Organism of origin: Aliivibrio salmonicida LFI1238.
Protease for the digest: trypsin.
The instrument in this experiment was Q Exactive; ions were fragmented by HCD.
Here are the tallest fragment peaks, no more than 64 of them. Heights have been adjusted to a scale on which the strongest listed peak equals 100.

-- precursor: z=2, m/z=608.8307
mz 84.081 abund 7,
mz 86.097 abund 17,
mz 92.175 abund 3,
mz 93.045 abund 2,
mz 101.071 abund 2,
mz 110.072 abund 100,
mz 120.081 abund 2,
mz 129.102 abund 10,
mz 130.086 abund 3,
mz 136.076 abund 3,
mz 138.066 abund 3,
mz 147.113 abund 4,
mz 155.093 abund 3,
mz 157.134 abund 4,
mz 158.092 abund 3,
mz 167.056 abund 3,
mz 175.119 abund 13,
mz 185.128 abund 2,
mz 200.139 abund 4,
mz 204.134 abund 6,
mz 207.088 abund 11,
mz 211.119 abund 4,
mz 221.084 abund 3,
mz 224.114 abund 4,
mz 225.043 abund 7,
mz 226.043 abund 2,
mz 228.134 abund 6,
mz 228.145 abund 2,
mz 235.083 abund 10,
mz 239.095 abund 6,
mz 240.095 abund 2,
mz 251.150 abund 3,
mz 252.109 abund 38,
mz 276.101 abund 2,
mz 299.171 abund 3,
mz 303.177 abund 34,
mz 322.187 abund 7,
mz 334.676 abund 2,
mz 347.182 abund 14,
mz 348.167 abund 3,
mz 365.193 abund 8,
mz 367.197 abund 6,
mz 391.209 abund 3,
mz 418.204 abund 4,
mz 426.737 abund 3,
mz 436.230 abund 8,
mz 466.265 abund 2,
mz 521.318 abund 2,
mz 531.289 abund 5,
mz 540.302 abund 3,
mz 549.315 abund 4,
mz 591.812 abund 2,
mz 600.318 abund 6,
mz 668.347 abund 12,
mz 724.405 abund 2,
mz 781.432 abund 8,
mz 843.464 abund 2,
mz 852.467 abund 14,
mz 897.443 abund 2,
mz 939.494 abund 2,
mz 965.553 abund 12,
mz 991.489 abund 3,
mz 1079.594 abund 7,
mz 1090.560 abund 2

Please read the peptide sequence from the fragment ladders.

Given a precursor m/z of 608.8307 and a charge of 2+, the neutral mass equals 1215.647 Da.

y ladder, read from the C-terminal end, beginning with water plus a proton (19.018):
y1 175.119: +156.101 = R
y? 303.177: +128.058 = a gap that fits Q, or A + G (order open)
y? 418.204: +115.027 = D
y? 531.289: +113.085 = L/I
y? 668.347: +137.058 = H
y? 781.432: +113.085 = L/I
y? 852.467: +71.035 = A
y? 965.553: +113.086 = L/I
y? 1079.594: +114.041 = N
Mass difference, last y ion to MH+: 137.06 = H

b ions in order from the N-terminus, measured from a proton (1.007):
b2 252.109: +251.102 = a gap that fits H + N (order open)
b3 365.193: +113.084 = L/I
b4 436.230: +71.037 = A
b5 549.315: +113.085 = L/I

Sequence with mass gaps: HNLALHLD(128.058 Da)R. Any L could be I.

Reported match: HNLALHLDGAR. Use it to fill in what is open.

GA weighs 128.059, for the gap of 128.058.
Calculated mass 1215.647 Da; observed 1215.647 Da.

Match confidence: secure, 99%
Peak assignments: {"175.119": "y1", "303.177": "y3", "418.204": "y4", "531.289": "y5", "668.347": "y6", "334.676": "y6²⁺", "781.432": "y7", "852.467": "y8", "426.737": "y8²⁺", "965.553": "y9", "1079.594": "y10", "540.302": "y10²⁺", "252.109": "b2", "365.193": "b3", "436.230": "b4", "549.315": "b5", "158.092": "y1-NH3", "228.145": "y2-H2O", "235.083": "b2-NH3", "347.182": "b3-H2O", "348.167": "b3-NH3", "224.114": "a2", "521.318": "a5", "600.318": "parent-NH3²⁺", "157.134": "int LA-CO", "185.128": "int LA", "200.139": "int NL-CO", "228.134": "int NL", "251.150": "int LH", "299.171": "int NLA", "322.187": "int ALH", "86.097": "immonium L/I", "110.072": "immonium H"}